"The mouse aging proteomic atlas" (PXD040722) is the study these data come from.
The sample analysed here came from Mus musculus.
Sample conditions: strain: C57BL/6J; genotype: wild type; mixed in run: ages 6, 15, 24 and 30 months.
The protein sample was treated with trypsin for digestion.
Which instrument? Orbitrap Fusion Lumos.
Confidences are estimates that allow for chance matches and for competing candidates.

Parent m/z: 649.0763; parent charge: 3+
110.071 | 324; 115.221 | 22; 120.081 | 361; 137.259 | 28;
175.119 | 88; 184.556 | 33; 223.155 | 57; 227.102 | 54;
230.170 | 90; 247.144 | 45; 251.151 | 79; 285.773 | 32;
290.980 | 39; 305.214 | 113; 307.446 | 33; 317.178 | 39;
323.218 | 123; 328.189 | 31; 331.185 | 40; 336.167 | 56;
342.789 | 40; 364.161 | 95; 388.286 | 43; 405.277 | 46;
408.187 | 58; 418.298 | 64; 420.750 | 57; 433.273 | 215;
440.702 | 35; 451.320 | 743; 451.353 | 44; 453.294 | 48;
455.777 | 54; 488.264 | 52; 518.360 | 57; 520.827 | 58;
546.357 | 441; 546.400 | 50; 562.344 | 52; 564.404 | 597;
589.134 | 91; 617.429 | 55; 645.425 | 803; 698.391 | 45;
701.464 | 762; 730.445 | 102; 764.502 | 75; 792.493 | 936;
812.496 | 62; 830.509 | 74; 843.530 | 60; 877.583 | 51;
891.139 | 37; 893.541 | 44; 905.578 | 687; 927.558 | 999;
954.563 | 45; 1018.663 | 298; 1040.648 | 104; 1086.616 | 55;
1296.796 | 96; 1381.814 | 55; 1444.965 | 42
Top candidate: (tmtpro)-QLVFLLPEHLK(tmtpro)
Conf.: 99%
Runners-up: none
Modified residues: a TMTpro tag on the N-terminus and a TMTpro tag on K11; Error: +0.7 ppm; Share of listed intensity explained: 82%; Cleavages seen: 10 of 10; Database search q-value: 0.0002; Protein's organism: Mus musculus; Measured neutral mass: 1944.207 Da; Residues whose order the peaks leave open: none
Interpreted peaks:
110.071  Imm-H
120.081  Imm-F
223.155  int. HL-CO
227.102  int. PE
247.144  int. VF
251.151  int. HL
305.214  tag ion
364.161  int. PEH
405.277  a1
433.273  b1
451.320  y1
518.360  a2
520.827  y6^2
546.357  b2
564.404  y2
617.429  a3
645.425  b3
701.464  y3
764.502  a4
792.493  b4
812.496  y4-H2O
830.509  y4
877.583  a5
905.578  b5
927.558  y5
1018.663  b6
1040.648  y6
1381.814  b9